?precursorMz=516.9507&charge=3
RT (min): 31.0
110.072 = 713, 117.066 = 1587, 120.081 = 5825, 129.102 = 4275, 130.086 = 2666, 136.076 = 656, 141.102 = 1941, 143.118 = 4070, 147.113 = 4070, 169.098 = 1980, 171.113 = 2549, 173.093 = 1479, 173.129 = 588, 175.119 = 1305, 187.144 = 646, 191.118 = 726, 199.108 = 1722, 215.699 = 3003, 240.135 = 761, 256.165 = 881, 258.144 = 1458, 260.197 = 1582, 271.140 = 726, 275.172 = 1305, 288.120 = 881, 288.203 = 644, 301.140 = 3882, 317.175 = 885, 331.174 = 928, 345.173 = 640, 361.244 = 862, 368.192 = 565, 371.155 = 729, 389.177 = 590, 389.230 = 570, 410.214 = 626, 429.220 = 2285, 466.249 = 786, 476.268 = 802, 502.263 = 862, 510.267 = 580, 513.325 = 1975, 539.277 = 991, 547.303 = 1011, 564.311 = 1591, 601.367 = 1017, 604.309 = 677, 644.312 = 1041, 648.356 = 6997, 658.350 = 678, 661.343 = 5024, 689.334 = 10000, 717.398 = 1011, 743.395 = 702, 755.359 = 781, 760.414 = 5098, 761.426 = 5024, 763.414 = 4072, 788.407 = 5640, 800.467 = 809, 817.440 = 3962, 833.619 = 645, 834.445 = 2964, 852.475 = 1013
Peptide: [+57.0215]-SQRPYVLTADTLK
Confidence: likely, 70%
Competing matches: n/a
Measured neutral mass: 1547.830 Da
Labelled peaks: a1 = 117.066, y1-H2O = 129.102, y1-NH3 = 130.086, immonium Y = 136.076, y1 = 147.113, y2 = 260.197, int(TAD) = 288.120, b5++ = 345.173, y3 = 361.244, b3 = 429.220, y4 = 476.268, y5 = 547.303, y6 = 648.356, a5 = 661.343, b5 = 689.334, a6 = 760.414, b6 = 788.407

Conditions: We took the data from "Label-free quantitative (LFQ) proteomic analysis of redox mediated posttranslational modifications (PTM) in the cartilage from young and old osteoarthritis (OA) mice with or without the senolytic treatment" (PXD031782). Organism: Mus musculus. The sample: strain: C57BL/6; material: knee joint cartilage; health: osteoarthritis (anterior cruciate ligament transection). The protease here was trypsin. Measurements were performed with Q Exactive HF as the instrument.